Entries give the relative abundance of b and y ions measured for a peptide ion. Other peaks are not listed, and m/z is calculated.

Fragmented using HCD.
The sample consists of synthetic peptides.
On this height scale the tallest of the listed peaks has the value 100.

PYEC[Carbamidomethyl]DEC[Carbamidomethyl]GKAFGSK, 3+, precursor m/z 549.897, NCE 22
(261.123,17) b(2)
(492.234,17) y(9)²⁺
(629.763,33) y(11)²⁺
(694.284,100) y(12)²⁺
(775.816,83) y(13)²⁺

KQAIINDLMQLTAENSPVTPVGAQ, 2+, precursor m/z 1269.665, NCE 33
(147.076,19) y(1)
(218.114,3) y(2)
(275.135,13) y(3)
(328.198,2) b(3)
(374.203,6) y(4)
(441.282,5) b(4)
(471.256,100) y(5)
(554.366,7) b(5)
(572.304,30) y(6)
(668.409,3) b(6)
(768.425,14) y(8)
(783.436,7) b(7)
(855.457,3) y(9)
(885.956,4) b(16)²⁺
(896.520,6) b(8)
(1027.560,8) b(9)
(1155.619,8) b(10)
(1268.703,6) b(11)
(1369.751,2) b(12)

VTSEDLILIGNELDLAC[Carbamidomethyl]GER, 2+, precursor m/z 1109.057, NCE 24
(175.119,3) y(1)
(361.183,4) y(3)
(521.214,9) y(4)
(532.225,5) b(5)
(592.251,11) y(5)
(645.309,15) b(6)
(705.335,8) y(6)
(758.393,22) b(7)
(820.362,10) y(7)
(871.477,24) b(8)
(933.446,8) y(8)
(984.561,12) b(9)
(1041.583,2) b(10)
(1062.488,5) y(9)
(1176.531,15) y(10)
(1233.553,100) y(11)
(1284.668,3) b(12)
(1346.637,36) y(12)
(1397.752,1) b(13)
(1459.721,44) y(13)
(1512.779,1) b(14)
(1572.805,11) y(14)
(1685.889,2) y(15)
(1800.916,2) y(16)

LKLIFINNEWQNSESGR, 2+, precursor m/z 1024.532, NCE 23
(232.140,10) y(2)
(242.186,20) b(2)
(319.172,46) y(3)
(355.270,14) b(3)
(448.215,12) y(4)
(468.354,56) b(4)
(535.247,16) y(5)
(615.423,57) b(5)
(649.290,21) y(6)
(728.507,95) b(6)
(777.349,41) y(7)
(790.858,12) y(13)²⁺
(842.550,38) b(7)
(903.942,43) y(15)²⁺
(963.428,55) y(8)
(1085.635,18) b(9)
(1092.470,41) y(9)
(1206.513,50) y(10)
(1320.556,100) y(11)
(1433.640,49) y(12)
(1580.709,48) y(13)
(1693.793,17) y(14)

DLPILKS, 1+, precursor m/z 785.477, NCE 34
(106.050,2) y(1)
(229.118,18) b(2)
(234.145,28) y(2)
(326.171,100) b(3)
(347.229,29) y(3)
(439.255,54) b(4)
(460.313,1) y(4)
(552.339,11) b(5)
(557.366,44) y(5)
(670.450,5) y(6)